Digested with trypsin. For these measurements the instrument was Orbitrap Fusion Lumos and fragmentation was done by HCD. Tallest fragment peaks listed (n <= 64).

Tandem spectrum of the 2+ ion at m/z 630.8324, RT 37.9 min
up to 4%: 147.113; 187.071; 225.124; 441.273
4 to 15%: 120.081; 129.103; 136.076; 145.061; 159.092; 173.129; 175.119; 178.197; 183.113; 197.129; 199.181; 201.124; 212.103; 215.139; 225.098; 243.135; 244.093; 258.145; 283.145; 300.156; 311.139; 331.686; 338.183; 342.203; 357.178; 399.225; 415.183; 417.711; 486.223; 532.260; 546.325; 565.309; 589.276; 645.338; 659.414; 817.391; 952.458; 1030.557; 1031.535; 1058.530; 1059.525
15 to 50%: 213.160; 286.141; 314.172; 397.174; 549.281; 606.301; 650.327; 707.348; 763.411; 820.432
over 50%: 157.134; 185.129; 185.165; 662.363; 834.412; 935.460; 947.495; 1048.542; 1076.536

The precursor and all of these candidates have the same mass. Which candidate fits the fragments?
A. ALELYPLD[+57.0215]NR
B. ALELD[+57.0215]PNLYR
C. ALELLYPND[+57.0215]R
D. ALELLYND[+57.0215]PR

B, namely ALELD[+57.0215]PNLYR.

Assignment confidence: 90%
Fragment assignments:
* 136.08 = imm(Y)
* 157.13 = a2
* 175.12 = y1
* 185.13 = b2
* 212.10 = internal-PN
* 215.14 = internal-LE-CO
* 225.12 = internal-LE-H2O
* 243.14 = internal-LE
* 258.15 = internal-LD[+57.0215]-CO
* 286.14 = internal-LD[+57.0215]
* 314.17 = b3
* 331.69 = y5++
* 338.18 = y2
* 397.17 = internal-ELD[+57.0215]-H2O
* 415.18 = internal-ELD[+57.0215]
* 417.71 = y6++
* 565.31 = y4
* 645.34 = y5-NH3
* 662.36 = y5
* 817.39 = y6-NH3
* 834.41 = y6
* 947.50 = y7
* 1058.53 = y8-H2O
* 1059.53 = y8-H2O isotope
* 1076.54 = y8